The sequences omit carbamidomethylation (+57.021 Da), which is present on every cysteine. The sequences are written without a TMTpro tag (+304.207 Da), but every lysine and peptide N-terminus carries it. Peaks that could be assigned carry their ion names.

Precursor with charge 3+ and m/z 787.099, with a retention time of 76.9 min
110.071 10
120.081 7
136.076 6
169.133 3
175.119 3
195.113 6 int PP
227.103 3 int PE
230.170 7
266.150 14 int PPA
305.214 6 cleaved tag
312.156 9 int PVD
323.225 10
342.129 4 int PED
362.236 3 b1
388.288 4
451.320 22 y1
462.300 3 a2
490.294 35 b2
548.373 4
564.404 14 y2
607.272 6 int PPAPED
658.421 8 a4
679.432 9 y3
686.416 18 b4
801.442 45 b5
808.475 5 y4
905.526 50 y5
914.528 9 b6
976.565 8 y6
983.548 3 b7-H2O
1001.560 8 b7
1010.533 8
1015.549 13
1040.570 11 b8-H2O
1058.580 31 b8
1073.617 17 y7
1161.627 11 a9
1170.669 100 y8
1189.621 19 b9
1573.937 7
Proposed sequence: GQPVDLSGMPPAPEDLK
ID confidence: high, 99%
Modified residues: only the fixed ones | Formula: C92[13C]14H173N21[15N]4O32S | Theoretical neutral mass: 2358.2750 Da | Explained intensity: 86% | Backbone bonds with an ion: 15 of 16 | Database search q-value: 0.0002 | Precursor neutral mass: 2358.275 Da

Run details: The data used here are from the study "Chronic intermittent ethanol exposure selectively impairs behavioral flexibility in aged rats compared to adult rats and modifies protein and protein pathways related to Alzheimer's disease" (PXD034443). The sample material stems from Rattus norvegicus. Sample details: material: hippocampus; time: young adult (8 weeks old at start); tmt mix: ethanol gavage and water gavage rats; fraction: 21. Digestion protease: trypsin. The instrument used was Q Exactive HF.